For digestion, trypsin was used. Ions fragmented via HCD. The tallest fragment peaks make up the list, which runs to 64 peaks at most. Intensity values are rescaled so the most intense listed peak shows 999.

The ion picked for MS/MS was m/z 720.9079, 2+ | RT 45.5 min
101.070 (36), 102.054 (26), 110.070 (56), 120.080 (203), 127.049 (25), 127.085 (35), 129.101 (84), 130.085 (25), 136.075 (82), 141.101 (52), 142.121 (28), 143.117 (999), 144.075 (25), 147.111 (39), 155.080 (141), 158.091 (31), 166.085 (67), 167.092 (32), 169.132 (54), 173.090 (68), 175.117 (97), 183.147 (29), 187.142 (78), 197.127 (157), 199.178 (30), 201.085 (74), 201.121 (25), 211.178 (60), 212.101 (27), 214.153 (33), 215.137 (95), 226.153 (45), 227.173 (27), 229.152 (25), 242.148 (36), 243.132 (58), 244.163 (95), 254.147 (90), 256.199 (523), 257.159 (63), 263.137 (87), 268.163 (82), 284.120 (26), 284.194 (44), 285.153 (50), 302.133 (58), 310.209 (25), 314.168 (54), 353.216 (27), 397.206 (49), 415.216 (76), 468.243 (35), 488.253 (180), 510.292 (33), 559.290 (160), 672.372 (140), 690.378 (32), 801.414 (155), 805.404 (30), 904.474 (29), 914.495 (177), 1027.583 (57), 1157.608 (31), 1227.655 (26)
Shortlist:
#1 (cam)-IIPGVVDGEFLPK (more likely than not)
Precursor neutral mass: 1439.801 Da
Explained peaks:
  102.054 immonium E
  120.080 immonium F
  127.085 internal PG-28
  129.101 y1-18
  130.085 y1-17
  143.117 a1
  147.111 y1
  155.080 internal PG
  226.153 y2-18
  244.163 y2
  254.147 internal PGV
  256.199 a2
  268.163 internal IPG
  284.194 b2
  314.168 internal VVD
  353.216 internal PGVV
  468.243 internal PGVVD
  672.372 y6-18
  690.378 y6
  805.404 y7
  904.474 y8
  1157.608 y11